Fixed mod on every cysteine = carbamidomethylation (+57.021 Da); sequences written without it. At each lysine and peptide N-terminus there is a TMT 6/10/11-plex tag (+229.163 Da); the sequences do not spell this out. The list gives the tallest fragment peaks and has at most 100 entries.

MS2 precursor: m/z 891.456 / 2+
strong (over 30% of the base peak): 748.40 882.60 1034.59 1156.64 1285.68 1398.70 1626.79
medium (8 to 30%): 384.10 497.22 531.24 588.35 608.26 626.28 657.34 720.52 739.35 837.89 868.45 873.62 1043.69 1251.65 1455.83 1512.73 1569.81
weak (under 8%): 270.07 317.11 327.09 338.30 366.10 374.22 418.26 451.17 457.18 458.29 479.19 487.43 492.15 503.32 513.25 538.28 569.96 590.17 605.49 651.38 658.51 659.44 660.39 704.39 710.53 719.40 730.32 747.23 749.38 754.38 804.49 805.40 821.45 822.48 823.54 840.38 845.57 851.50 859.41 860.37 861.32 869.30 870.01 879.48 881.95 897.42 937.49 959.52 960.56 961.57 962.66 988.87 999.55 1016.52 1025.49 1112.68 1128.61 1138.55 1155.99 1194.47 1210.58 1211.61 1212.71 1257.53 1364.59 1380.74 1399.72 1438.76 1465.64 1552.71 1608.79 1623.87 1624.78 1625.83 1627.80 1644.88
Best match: STLGCPPTIEIGGGGH (very high, 99%)
PTMs: only the fixed ones
Formula: C73[13C]4H125N20[15N]O25S
Share of listed intensity explained: 80%
Measured neutral mass: 1780.897 Da
Annotation:
- 270.07: y3
- 317.11: b1
- 327.09: y4
- 366.10: y5-H2O
- 384.10: y5
- 418.26: b2
- 479.19: y6-H2O
- 497.22: y6
- 503.32: a3
- 513.25: b3-H2O
- 531.24: b3
- 588.35: b4
- 608.26: y7-H2O
- 626.28: y7
- 720.52: a5
- 730.32: b5-H2O
- 739.35: y8
- 748.40: b5
- 749.38: b5 isotope
- 822.48: y9-H2O
- 823.54: y9-H2O isotope
- 840.38: y9
- 845.57: b6
- 882.60: precursor-H2O++
- 937.49: y10
- 1016.52: y11-H2O
- 1025.49: b8-H2O
- 1034.59: y11
- 1043.69: b8
- 1128.61: a9
- 1138.55: b9-H2O
- 1156.64: b9
- 1194.47: y12
- 1251.65: y13
- 1285.68: b10
- 1364.59: y14
- 1380.74: b11-H2O
- 1398.70: b11
- 1399.72: b11 isotope
- 1455.83: b12
- 1465.64: y15
- 1512.73: b13
- 1569.81: b14
- 1608.79: b15-H2O
- 1626.79: b15
- 1627.80: b15 isotope

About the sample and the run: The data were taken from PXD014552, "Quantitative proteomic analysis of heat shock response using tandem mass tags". Biological source: Saccharomyces cerevisiae. The fragment scans are low resolution (about ±0.5 m/z).